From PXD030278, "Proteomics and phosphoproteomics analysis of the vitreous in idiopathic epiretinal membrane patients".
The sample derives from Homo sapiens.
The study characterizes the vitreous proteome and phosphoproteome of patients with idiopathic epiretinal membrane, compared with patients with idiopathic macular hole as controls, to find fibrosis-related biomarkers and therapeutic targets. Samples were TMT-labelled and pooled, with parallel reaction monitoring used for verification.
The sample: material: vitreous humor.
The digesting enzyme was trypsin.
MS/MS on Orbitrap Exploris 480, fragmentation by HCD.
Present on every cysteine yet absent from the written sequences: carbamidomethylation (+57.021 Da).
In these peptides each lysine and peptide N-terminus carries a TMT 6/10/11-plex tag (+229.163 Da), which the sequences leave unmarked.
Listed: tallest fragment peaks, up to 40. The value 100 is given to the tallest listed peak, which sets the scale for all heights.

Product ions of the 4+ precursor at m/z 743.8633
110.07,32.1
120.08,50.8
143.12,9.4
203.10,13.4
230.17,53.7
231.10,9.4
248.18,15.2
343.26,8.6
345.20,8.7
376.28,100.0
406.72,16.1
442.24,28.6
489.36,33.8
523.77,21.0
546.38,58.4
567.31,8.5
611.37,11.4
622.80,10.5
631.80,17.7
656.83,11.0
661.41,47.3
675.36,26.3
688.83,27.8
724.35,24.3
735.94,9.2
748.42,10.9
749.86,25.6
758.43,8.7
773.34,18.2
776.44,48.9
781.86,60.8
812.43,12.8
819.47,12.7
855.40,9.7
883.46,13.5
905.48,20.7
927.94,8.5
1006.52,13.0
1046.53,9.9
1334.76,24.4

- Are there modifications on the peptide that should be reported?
  Yes, the peptide carries oxidation on M1 and deamidation on N20.

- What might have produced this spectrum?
  M[Oxidation]GIQHAYSENADFSGLTEDN[Deamidated]GLK (near certain, 98%)

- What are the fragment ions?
    376.28 y1 +K
  489.36 y2 +L
  546.38 y3 +G
  661.41 y4 +N[Deamidated]
  776.44 y5 +D
  905.48 y6 +E
  1006.52 y7 +T
  675.36 b4
  812.43 b5 +H
  406.72 b5^2+
  883.46 b6 +A
  442.24 b6^2+
  1046.53 b7 +Y
  523.77 b7^2+
  631.80 b9^2+ +SE
  688.83 b10^2+ +N
  724.35 b11^2+ +A
  781.86 b12^2+ +D
  855.40 b13^2+ +F
  758.43 y5-H2O
  611.37 b4-CH4SO
  819.47 b6-CH4SO
  622.80 b9-H2O^2+
  773.34 b12-NH3^2+
  203.10 internal TE-CO
  231.10 internal TE
  110.07 immonium H
  120.08 immonium F
  230.17 cleaved tag

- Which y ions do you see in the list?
  y1, y2, y3, y4, y5, y6 and y7.

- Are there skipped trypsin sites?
  Zero.

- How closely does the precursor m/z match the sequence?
  Calculated m/z 743.8642 implies an error of -1.1 ppm.